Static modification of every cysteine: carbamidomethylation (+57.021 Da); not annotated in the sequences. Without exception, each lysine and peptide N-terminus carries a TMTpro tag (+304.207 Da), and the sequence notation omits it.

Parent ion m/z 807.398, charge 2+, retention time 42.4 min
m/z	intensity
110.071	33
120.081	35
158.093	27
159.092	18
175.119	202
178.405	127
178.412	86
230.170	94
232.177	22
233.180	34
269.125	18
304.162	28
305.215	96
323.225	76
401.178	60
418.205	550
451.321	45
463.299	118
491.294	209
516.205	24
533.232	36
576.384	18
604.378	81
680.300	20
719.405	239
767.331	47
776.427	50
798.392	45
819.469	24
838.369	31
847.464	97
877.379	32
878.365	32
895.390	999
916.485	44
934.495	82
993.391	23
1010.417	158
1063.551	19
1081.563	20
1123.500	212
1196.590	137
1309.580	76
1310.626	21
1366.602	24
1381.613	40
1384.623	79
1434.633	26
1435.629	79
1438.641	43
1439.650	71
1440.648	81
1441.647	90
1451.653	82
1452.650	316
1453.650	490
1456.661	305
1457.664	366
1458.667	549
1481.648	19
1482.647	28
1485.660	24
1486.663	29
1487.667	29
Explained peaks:
| m/z | ion |
|---|---|
| 175.119 | y(1) |
| 304.162 | y(2) |
| 418.205 | y(3) |
| 533.232 | y(4) |
| 680.300 | y(5) |
| 767.331 | y(6) |
| 838.369 | y(7) |
| 895.390 | y(8) |
| 1010.417 | y(9) |
| 1123.500 | y(10) |
| 491.294 | b(1) |
| 604.378 | b(2) |
| 719.405 | b(3) |
| 776.427 | b(4) |
| 847.464 | b(5) |
| 934.495 | b(6) |
| 1081.563 | b(7) |
| 1196.590 | b(8) |
| 1310.626 | b(9) |
| 158.093 | y(1)-NH3 |
| 401.178 | y(3)-NH3 |
| 516.205 | y(4)-NH3 |
| 877.379 | y(8)-H2O |
| 878.365 | y(8)-NH3 |
| 993.391 | y(9)-NH3 |
| 916.485 | b(6)-H2O |
| 1063.551 | b(7)-H2O |
| 463.299 | a(1) |
| 576.384 | a(2) |
| 819.469 | a(5) |
| 798.392 | parent-H2O++ |
| 120.081 | imm F |
| 159.092 | imm W |
| 305.215 | cleaved tag |
Rank 1: WLDGASFDNER, very strong, 99%
Mods: only the fixed ones | Chemical formula: C65[13C]7H105N17[15N]2O23 | Backbone bonds with an ion: 10 of 10 | Source protein: E3 ubiquitin-protein ligase UBR5 (UBR5, O95071) | Taxon: Homo sapiens | Precursor neutral mass: 1612.781 Da

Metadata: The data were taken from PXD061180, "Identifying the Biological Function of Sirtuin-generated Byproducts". Taxon: Homo sapiens. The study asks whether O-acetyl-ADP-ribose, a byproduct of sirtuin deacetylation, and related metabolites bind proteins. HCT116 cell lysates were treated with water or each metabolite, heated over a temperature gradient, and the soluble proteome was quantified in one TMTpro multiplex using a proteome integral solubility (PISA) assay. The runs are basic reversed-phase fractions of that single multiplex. The sample: strain: HCT116; material: cell lysate; extract: soluble fraction after 48-58 °C heat gradient; multiplexed treatments: water control, O-acetyl-ADP-ribose, ADP-ribose, nicotinamide, NAD, AMP (1 mM each). Digestion was done with trypsin. Which instrument and fragmentation? Orbitrap Fusion Lumos and HCD.